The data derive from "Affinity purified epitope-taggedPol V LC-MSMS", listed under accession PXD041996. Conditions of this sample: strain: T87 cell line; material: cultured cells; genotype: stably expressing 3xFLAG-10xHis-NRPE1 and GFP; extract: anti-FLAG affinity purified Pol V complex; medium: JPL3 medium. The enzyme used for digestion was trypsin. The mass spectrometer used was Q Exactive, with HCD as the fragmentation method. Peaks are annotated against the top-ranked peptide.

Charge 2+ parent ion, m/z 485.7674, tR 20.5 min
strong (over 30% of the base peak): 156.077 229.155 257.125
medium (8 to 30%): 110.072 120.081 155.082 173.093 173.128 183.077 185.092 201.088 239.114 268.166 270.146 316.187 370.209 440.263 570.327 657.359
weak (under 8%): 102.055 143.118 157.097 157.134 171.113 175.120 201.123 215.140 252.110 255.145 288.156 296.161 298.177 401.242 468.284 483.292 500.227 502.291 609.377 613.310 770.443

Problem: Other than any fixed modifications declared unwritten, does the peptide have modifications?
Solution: None to report.

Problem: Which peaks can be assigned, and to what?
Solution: 102.055 is a(1)+, 110.072 is immonium H, 156.077 is y(1)+, 173.093 is a(2)+, 173.128 is IS-CO internal, 183.077 is b(2)-H2O+, 201.088 is b(2)+, 201.123 is IS internal, 215.140 is IT internal, 239.114 is y(2)-H2O+, 257.125 is y(2)+, 270.146 is ISS-H2O internal, 288.156 is ISS internal, 296.161 is b(3)-H2O+, 370.209 is y(3)+, 401.242 is ISSI internal, 483.292 is y(4)+, 570.327 is y(5)+, 657.359 is y(6)+, 770.443 is y(7)+

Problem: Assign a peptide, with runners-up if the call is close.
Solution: EAISSIITH
Confidence: very high, 99%
Close rivals: none